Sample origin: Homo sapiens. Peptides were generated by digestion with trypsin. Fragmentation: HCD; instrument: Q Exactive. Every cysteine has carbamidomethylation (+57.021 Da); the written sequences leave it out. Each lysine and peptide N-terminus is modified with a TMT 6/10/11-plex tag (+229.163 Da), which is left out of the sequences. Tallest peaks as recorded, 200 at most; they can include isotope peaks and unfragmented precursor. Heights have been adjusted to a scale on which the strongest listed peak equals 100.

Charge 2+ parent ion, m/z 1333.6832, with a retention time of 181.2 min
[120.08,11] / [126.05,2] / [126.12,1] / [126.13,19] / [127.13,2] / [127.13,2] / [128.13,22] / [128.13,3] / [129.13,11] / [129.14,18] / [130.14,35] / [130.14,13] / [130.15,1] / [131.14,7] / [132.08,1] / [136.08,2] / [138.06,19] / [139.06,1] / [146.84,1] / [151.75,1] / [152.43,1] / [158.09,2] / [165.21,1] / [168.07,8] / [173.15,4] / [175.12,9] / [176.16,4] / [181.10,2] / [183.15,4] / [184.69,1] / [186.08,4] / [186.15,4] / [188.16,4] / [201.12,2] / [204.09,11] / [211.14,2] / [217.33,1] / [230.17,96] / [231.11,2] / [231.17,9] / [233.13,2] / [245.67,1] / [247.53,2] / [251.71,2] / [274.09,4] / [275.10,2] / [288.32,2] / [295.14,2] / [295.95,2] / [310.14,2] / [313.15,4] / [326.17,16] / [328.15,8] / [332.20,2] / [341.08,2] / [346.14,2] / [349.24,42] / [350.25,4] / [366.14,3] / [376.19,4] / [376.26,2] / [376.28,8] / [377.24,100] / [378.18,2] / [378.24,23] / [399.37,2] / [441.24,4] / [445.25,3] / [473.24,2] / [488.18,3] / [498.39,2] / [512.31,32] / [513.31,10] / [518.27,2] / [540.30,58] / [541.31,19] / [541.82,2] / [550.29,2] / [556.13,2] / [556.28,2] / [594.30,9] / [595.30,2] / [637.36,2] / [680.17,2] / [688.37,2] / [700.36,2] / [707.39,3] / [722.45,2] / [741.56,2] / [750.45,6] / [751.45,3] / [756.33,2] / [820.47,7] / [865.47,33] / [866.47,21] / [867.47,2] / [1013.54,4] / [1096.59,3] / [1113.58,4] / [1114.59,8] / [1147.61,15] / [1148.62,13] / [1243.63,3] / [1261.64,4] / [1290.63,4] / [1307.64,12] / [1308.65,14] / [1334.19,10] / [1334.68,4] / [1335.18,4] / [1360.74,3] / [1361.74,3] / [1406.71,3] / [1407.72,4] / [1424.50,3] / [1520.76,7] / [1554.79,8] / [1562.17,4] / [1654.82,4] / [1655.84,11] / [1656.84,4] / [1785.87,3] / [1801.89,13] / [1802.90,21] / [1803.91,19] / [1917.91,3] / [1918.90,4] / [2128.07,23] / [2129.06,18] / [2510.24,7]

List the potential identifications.
FYPLDFTFVCPTEIIAFSNR (confident)

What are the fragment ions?
y1 175.12, y3 376.19, y5 594.30, y6 707.39, y7 820.47, y10 1147.61, y11 1307.64, y12 1406.71, y14 1654.82, y15 1801.89, b1 377.24, b2 540.30, b3 637.36, b4 750.45, b5 865.47, b7 1113.58, y1-17 158.09, y11-17 1290.63, a1 349.24, a2 512.31, a4 722.45, internal PL-28 183.15, internal PL 211.14, internal PTE-18 310.14, internal PLD 326.17, internal PTE 328.15, internal IAF 332.20, internal PTEI 441.24, internal PLDF 473.24, internal CPTE 488.18, imm F 120.08, imm Y 136.08, cleaved tag 230.17, tag reporter 126.12, tag reporter 126.13, tag reporter 127.13, tag reporter 127.13, tag reporter 128.13, tag reporter 128.13, tag reporter 129.13, tag reporter 129.14, tag reporter 130.14, tag reporter 130.14, tag reporter 130.15, tag reporter 131.14, cleaved tag iso1 231.17, a1 iso1 350.25, b1 iso1 378.24, a2 iso1 513.31, b2 iso1 541.31, y5 iso1 595.30, b4 iso1 751.45, b5 iso1 866.47, b5 iso2 867.47, y10 iso1 1148.62, y11 iso1 1308.65, y12 iso1 1407.72, y15 iso1 1802.90, y15 iso2 1803.91

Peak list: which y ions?
y1, y3, y5, y6, y7, y10, y11, y12, y14 and y15.

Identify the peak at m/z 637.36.
The signal at m/z 637.36 corresponds to b3, namely the first 3 residues (FYP), charge 1+.

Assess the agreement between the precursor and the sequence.
We calculate m/z 1333.6799, so the error is +2.4 ppm.